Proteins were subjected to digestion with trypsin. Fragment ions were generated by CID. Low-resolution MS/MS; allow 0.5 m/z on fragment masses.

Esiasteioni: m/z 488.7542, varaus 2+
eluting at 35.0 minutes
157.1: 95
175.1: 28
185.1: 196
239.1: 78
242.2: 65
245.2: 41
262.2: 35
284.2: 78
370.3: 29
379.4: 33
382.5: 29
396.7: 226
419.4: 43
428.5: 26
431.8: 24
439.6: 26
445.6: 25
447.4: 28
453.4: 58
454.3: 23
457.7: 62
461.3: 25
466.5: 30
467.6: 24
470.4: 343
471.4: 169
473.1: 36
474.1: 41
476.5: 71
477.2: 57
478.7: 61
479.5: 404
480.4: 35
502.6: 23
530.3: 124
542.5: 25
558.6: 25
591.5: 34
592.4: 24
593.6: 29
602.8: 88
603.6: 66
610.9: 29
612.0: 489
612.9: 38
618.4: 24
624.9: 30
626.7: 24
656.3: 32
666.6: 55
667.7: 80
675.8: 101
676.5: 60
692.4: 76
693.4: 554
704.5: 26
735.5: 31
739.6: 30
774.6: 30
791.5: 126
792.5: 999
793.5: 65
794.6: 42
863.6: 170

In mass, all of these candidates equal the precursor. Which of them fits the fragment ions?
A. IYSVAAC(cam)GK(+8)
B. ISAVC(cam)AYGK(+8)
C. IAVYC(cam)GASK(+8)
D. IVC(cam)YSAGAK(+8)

Answer: C

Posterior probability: 0.99
Interpreted peaks:
* 157.1 = a2
* 185.1 = b2
* 242.2 = y2
* 284.2 = b3
* 370.3 = y4
* 396.7 = y7++
* 447.4 = b4
* 479.5 = p-H2O++
* 530.3 = y5
* 693.4 = y6
* 735.5 = b7
* 792.5 = y7
* 793.5 = y7 isotope
* 863.6 = y8